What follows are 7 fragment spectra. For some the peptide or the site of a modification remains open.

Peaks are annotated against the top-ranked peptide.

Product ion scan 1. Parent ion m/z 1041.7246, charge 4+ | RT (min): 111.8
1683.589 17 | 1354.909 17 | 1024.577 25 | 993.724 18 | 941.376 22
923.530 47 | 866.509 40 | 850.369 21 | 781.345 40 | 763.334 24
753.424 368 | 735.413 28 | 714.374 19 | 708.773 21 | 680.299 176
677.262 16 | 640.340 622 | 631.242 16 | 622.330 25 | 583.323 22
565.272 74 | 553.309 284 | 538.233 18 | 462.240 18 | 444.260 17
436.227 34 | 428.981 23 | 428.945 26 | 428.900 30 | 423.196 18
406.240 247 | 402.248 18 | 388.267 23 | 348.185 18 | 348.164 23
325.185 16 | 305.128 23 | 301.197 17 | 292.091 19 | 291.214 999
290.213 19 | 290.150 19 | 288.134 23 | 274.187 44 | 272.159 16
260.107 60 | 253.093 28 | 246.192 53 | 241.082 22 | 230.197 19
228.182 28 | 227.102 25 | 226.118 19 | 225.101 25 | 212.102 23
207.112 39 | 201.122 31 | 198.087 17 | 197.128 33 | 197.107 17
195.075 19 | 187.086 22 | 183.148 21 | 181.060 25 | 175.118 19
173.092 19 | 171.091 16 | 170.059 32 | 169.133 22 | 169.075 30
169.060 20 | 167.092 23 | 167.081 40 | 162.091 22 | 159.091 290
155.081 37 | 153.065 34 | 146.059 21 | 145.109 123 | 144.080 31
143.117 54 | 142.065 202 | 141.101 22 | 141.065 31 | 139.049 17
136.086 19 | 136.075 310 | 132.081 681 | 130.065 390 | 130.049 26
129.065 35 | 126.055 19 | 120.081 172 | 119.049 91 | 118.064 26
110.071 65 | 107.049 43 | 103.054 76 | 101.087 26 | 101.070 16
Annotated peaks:
- 291.21: y1
- 406.24: y2
- 553.31: y3
- 640.34: y4
- 753.42: y5
- 866.51: y6
- 923.53: y7
- 1024.58: y8
- 436.23: b2
- 565.27: b3
- 680.30: b4
- 781.35: b5
- 941.38: b6
- 274.19: y1-NH3
- 622.33: y4-H2O
- 735.41: y5-H2O
- 714.37: y11-NH3++
- 763.33: b5-H2O
- 129.07: internal-AG
- 155.08: internal-AT-H2O
- 173.09: internal-AT
- 201.12: internal-LS
- 253.09: internal-HD
- 272.16: internal-TGI
- 288.13: internal-TW
- 290.15: internal-AFA
- 423.20: internal-AVHD
- 101.07: imm(Q)
- 110.07: imm(H)
- 120.08: imm(F)
- 136.08: imm(Y)
- 159.09: imm(W)
- 145.11: intact tag
Plausible peptides:
1. [+144.1021]-YQEDTC[+57.0215]YGDAGSAFAVHDLEEDTWYATGILSFDK[+144.1021] isolated at M+1 (90%)
Calculated mass: 4161.8670 Da
Protein's organism: Homo sapiens

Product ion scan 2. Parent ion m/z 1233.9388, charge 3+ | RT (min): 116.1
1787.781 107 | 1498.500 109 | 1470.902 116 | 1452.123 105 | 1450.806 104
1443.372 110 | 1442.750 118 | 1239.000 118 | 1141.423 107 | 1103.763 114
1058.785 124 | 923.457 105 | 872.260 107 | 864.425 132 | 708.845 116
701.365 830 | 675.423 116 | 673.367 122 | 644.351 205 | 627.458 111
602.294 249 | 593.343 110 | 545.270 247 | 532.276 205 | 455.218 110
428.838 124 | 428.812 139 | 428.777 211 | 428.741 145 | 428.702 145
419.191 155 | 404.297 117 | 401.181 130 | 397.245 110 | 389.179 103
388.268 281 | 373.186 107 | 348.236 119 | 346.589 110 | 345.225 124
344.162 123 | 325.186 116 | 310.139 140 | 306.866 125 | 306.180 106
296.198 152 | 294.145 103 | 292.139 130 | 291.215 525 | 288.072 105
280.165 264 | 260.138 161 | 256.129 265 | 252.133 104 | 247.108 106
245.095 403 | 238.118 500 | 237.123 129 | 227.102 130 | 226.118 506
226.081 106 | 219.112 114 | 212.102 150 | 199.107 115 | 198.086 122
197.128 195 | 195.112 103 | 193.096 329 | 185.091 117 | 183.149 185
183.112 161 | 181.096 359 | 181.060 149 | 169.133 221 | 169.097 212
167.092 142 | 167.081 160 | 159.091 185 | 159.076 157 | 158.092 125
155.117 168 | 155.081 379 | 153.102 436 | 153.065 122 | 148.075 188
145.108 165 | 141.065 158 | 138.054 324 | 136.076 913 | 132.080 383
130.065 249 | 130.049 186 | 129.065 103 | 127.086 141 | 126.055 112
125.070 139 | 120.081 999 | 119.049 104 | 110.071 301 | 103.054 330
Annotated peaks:
- 345.23: y3
- 644.35: y6
- 260.14: b1
- 545.27: b4
- 602.29: b5
- 701.37: b6
- 864.43: b7
- 158.09: y1-NH3
- 673.37: a6
- 120.08: imm(F)
- 136.08: imm(Y)
- 159.09: imm(W)
- 145.11: intact tag
Plausible peptides:
1. [+144.1021]-DLGDGVYGFEYYPMVP[+15.9949]GTYIVTITWGGQNIGR isolated at M+1 (40%)
2. [+144.1021]-DLGDGVYGFEYYPM[+15.9949]VPGTYIVTITWGGQNIGR isolated at M+1 (5%)
3. anything else (55%)
Too few site-determining ions to place the modification firmly.

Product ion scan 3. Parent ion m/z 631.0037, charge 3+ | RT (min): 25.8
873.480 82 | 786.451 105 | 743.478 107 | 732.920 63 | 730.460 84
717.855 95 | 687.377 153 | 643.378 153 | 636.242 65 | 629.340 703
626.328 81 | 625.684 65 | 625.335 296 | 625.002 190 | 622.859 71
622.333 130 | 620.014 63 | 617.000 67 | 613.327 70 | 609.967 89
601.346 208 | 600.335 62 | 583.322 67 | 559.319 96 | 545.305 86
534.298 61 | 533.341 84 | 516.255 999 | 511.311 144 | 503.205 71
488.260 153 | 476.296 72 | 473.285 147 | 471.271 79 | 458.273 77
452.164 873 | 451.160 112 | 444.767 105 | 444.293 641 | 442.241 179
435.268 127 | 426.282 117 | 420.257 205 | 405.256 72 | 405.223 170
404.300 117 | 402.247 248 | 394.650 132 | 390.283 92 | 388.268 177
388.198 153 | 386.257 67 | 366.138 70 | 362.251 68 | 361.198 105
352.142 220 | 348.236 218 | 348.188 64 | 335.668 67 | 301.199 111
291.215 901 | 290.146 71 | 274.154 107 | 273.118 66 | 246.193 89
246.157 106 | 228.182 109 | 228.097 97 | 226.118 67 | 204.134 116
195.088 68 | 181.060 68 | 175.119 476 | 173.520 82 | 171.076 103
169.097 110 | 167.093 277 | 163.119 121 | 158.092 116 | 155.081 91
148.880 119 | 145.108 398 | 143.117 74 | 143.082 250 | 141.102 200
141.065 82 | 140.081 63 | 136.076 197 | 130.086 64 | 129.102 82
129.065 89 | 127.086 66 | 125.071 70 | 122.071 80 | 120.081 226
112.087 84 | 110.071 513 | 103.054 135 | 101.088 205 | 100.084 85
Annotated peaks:
- 175.12: y1
- 444.29: y4
- 559.32: y5
- 687.38: y6
- 786.45: y7
- 873.48: y8
- 274.15: b1
- 388.20: b3
- 516.26: b4
- 629.34: b5
- 158.09: y1-NH3
- 426.28: y4-H2O
- 622.33: y12-H2O++
- 246.16: a1
- 488.26: a4
- 601.35: a5
- 625.00: precursor-NH3+++
- 110.07: imm(H)
- 112.09: imm(R-NH3)
- 145.11: intact tag
- 625.34: precursor-NH3+++ 13C
Plausible peptides:
1. [+144.1021]-EGGQLPPGHSVQDGVLR isolated at M+1 (99%)
Calculated mass: 1888.9877 Da
Protein's organism: Homo sapiens

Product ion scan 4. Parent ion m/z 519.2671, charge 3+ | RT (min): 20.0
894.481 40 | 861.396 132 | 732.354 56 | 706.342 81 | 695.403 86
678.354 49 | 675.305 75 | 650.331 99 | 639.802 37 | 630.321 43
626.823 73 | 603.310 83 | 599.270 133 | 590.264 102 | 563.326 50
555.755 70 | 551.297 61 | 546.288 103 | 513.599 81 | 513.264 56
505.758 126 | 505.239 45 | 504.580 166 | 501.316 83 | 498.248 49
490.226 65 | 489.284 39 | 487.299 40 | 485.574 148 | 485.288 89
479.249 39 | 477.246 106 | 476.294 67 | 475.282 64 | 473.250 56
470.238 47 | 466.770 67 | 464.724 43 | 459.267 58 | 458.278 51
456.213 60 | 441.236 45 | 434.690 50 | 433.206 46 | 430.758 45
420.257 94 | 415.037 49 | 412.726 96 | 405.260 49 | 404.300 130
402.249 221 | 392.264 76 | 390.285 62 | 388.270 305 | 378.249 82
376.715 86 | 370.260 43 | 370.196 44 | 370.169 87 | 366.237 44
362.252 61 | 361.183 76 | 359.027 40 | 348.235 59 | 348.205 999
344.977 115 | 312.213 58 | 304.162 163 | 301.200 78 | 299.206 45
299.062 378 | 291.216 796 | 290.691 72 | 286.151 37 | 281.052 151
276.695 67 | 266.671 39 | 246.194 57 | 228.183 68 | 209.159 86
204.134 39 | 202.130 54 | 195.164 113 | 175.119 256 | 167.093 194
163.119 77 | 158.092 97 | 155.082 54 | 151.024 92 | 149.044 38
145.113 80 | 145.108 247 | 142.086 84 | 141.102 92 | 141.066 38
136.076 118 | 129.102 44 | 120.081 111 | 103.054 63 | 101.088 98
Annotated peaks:
- 175.12: y1
- 304.16: y2
- 433.21: y3
- 546.29: y4
- 732.35: y5
- 861.40: y6
- 209.16: b1++
- 290.69: b2++
- 695.40: b3
- 348.21: b3++
- 412.73: b4++
- 505.76: b5++
- 626.82: b7++
- 158.09: y1-NH3
- 286.15: y2-H2O
- 513.26: precursor-H2O+++
- 513.60: precursor-NH3+++
- 136.08: imm(Y)
Plausible peptides:
1. [+144.1021]-K[+144.1021]YDEE[+57.0215]LEER (55%)
2. [+144.1021]-K[+144.1021]YDEELE[+57.0215]ER (15%)
3. anything else (30%)
Too few site-determining ions to place the modification firmly.

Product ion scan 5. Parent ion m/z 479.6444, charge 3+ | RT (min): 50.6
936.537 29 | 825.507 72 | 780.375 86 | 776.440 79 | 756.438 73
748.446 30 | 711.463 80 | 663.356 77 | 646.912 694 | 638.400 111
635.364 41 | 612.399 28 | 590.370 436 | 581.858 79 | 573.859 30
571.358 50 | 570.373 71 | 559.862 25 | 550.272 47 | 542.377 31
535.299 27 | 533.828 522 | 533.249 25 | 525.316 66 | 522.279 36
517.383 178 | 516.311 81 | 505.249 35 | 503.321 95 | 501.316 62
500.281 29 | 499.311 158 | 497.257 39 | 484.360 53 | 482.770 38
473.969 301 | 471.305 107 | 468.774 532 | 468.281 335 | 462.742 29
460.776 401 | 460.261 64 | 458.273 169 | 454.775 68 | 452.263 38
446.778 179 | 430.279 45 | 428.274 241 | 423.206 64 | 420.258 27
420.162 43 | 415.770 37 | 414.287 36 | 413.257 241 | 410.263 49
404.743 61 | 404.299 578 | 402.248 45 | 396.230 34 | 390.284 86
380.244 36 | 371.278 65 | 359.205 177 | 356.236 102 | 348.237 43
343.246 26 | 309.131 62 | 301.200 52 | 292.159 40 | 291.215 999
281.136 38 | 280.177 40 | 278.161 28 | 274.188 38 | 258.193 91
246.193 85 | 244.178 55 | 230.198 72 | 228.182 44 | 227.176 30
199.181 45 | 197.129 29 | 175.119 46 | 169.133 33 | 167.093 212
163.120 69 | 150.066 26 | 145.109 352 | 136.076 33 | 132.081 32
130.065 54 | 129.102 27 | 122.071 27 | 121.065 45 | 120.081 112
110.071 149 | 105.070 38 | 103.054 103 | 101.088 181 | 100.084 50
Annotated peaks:
- 291.22: y1
- 404.30: y2
- 517.38: y3
- 711.46: y4
- 356.24: y4++
- 825.51: y5
- 413.26: y5++
- 533.83: y7++
- 590.37: y8++
- 258.19: b1
- 371.28: b2
- 484.36: b3
- 460.78: b6++
- 573.86: b8++
- 274.19: y1-NH3
- 404.74: y5-NH3++
- 936.54: y6-NH3
- 468.77: y6-NH3++
- 525.32: y7-NH3++
- 581.86: y8-NH3++
- 452.26: b6-NH3++
- 230.20: a1
- 473.97: precursor-NH3+++
- 199.18: internal-IL-CO
- 227.18: internal-IL
- 281.14: internal-NH[+57.0215]-CO
- 309.13: internal-NH[+57.0215]
- 535.30: internal-NH[+57.0215]IL
- 550.27: internal-LQNH[+57.0215]
- 110.07: imm(H)
- 145.11: intact tag
Plausible peptides:
1. [+144.1021]-LILQNH[+57.0215]ILK[+144.1021] (90%)
Calculated mass: 1435.9119 Da
Protein's organism: Homo sapiens

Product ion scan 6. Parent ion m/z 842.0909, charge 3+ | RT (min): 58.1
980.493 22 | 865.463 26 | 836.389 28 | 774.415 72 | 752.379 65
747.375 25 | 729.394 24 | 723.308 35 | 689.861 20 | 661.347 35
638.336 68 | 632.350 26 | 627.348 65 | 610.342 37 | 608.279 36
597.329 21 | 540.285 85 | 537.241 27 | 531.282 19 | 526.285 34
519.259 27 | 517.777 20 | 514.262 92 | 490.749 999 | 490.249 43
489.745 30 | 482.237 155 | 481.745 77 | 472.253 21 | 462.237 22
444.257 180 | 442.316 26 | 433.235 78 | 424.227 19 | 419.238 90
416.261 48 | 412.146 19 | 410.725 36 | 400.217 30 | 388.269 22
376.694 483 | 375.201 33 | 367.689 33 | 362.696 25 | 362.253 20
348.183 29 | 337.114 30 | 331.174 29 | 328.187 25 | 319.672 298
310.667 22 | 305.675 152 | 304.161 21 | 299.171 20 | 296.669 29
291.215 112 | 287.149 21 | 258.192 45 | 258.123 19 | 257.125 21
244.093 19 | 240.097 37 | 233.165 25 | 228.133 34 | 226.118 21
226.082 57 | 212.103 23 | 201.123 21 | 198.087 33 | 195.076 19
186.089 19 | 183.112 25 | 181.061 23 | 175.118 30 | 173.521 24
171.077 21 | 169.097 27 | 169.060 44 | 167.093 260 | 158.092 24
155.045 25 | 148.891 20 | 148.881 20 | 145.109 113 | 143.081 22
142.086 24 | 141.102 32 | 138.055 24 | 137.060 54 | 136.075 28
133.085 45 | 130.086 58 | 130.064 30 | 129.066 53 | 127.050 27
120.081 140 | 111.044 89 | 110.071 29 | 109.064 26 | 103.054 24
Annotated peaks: no ion series assigned
Plausible peptides: none found

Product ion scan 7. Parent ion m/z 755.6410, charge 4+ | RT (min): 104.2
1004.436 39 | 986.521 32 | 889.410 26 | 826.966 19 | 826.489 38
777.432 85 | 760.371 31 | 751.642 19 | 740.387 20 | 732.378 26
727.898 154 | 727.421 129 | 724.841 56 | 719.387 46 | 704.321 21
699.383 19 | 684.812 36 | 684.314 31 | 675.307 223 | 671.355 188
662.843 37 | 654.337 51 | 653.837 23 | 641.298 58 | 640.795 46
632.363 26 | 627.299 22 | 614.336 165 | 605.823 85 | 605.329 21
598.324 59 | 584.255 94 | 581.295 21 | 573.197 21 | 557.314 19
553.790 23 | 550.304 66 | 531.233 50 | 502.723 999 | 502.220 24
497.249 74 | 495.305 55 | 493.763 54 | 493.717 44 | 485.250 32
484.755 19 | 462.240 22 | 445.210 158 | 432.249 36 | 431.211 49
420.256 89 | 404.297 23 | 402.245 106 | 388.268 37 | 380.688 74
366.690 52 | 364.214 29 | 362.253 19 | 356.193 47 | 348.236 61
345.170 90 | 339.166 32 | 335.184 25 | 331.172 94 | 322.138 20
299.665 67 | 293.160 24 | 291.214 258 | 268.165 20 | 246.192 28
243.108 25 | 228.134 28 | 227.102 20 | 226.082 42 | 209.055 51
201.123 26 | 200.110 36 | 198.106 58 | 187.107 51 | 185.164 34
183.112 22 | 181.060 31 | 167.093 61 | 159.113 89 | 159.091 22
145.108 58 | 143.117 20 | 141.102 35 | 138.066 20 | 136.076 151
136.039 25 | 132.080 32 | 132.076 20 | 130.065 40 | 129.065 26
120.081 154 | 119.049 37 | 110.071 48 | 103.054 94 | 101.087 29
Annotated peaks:
- 291.21: y1
- 420.26: y2
- 614.34: y3
- 727.42: y4
- 364.21: y4++
- 826.49: y5
- 986.52: y6
- 493.76: y6++
- 550.30: y7++
- 671.36: y9++
- 727.90: y10++
- 777.43: y11++
- 826.97: y12++
- 432.25: b2
- 345.17: b4++
- 760.37: b5
- 380.69: b5++
- 889.41: b6
- 445.21: b6++
- 1004.44: b7
- 502.72: b7++
- 584.26: b8++
- 640.80: b9++
- 684.31: b10++
- 402.25: y2-H2O
- 484.76: y6-H2O++
- 485.25: y6-NH3++
- 605.33: y8-H2O++
- 605.82: y8-NH3++
- 662.84: y9-NH3++
- 719.39: y10-NH3++
- 493.72: b7-H2O++
- 675.31: b10-H2O++
- 724.84: b11-H2O++
- 732.38: a5
- 159.11: internal-SV-CO
- 183.11: internal-LS-H2O
- 187.11: internal-SV
- 201.12: internal-LS
- 228.13: internal-LN
- 243.11: internal-NQ
- 356.19: internal-LNQ
- 573.20: internal-PC[+57.0215]AED
- 110.07: imm(H)
- 136.08: imm(Y)
- 145.11: intact tag
- 641.30: b9++ 13C
- 684.81: b10++ 13C
Plausible peptides:
1. [+144.1021]-RMPC[+57.0215]AEDYLSVVLNQLC[+57.0215]VLH[+57.0215]EK[+144.1021] (75%)
2. anything else (25%)

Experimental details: This one is from Homo sapiens. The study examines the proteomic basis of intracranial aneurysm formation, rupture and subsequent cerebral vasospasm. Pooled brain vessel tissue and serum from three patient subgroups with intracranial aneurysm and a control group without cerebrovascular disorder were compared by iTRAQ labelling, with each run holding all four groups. The sample: material: brain vessel tissue; groups in itraq mix: control and three intracranial aneurysm subgroups (pooled). For digestion, trypsin was used. Data were collected with HCD fragmentation on LTQ Orbitrap.